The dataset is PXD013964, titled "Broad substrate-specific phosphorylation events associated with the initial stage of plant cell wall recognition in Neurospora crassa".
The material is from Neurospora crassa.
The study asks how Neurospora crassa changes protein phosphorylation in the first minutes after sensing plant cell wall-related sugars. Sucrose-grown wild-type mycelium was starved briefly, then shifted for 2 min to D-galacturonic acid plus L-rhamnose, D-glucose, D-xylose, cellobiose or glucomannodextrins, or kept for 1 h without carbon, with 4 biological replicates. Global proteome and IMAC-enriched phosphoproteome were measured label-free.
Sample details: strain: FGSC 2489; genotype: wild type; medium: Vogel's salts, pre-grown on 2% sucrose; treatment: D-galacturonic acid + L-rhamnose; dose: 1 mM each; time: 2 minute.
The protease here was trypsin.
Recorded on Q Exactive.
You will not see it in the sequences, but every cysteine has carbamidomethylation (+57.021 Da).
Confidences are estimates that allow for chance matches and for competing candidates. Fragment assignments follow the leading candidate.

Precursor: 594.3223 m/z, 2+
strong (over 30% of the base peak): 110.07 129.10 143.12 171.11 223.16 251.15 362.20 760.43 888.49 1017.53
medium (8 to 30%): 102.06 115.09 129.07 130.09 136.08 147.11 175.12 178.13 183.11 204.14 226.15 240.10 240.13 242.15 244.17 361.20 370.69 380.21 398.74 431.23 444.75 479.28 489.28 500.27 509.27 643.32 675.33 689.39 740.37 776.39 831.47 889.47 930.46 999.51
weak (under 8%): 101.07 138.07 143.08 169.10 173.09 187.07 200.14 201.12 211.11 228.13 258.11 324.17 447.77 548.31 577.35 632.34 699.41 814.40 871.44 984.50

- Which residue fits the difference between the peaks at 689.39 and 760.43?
  The peaks are 71.04 apart, matching alanine (A) with residue mass 71.04.

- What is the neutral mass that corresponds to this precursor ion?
  1186.630 Da = 2 × (m/z − 1.00728).

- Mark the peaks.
  147.11 (y1 +K), 204.14 (y2 +G), 689.39 (y6), 760.43 (y7 +A), 831.47 (y8 +A), 888.49 (y9 +G), 444.75 (y9^2+), 1017.53 (y10 +E), 509.27 (y10^2+), 171.11 (b2 +AV), 129.10 (y1-H2O), 130.09 (y1-NH3), 500.27 (y10-H2O^2+), 143.12 (a2), 240.10 (int(EGA-H2O)), 258.11 (int(EGA)), 102.06 (Imm-E)

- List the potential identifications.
  * AVEGAATRVEGK (very strong)

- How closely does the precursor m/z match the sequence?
  Referenced to the computed m/z of 594.3226, the error is -0.5 ppm.